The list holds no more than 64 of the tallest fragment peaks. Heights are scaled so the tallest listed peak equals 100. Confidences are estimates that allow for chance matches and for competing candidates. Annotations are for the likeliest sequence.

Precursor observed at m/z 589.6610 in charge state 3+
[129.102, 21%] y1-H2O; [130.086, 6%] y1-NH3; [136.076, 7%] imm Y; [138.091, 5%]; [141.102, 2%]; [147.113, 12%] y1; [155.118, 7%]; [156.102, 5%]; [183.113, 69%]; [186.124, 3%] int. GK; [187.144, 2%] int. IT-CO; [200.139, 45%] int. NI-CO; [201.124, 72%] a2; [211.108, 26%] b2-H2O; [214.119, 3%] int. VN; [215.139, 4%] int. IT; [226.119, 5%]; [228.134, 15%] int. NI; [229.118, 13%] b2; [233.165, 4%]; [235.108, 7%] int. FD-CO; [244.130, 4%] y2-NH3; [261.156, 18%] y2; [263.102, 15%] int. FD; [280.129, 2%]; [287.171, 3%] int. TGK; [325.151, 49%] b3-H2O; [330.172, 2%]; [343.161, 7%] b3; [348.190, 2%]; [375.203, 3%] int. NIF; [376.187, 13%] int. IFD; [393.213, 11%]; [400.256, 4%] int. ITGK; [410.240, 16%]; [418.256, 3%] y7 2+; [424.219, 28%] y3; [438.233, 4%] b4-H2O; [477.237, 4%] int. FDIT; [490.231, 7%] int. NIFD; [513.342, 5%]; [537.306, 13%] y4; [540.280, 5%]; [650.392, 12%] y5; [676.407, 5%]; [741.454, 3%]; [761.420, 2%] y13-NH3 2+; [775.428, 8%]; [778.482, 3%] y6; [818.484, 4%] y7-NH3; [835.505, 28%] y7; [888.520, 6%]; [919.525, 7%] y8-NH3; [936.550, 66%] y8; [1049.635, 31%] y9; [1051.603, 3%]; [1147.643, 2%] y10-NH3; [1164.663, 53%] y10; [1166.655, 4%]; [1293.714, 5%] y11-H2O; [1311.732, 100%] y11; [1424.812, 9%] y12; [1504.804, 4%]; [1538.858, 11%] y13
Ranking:
1) EVNIFDITGKLIYNK (99%)
Mods: none | Monoisotopic mass: 1765.9614 Da | Precursor error: -0.2 ppm | Matched intensity: 81% | Measured neutral mass: 1765.961 Da

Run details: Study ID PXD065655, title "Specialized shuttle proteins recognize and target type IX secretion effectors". Organism of origin: Flavobacterium johnsoniae. The study asks which PorP/SprF-like shuttle proteins recognize Type B C-terminal domains (CTDs) of type IX secretion substrates in Flavobacterium johnsoniae. Strains producing sfGFP fused to various CTDs, or periplasmic sfGFP as a control, were cross-linked and anti-GFP pull-downs were analysed by label-free quantitative proteomics, with three biological replicates each injected three times. Sample conditions: strain: CJ1827 (streptomycin-resistant derivative of ATCC 17061); material: cell lysate; medium: Casitone Yeast Extract (CYE); extract: anti-GFP co-immunoprecipitation after DSSO cross-linking. Proteolysis: trypsin. Instrument: Q Exactive Plus. The peak lists were processed by MaxQuant, which moves fragments of known charge to their 1+ m/z.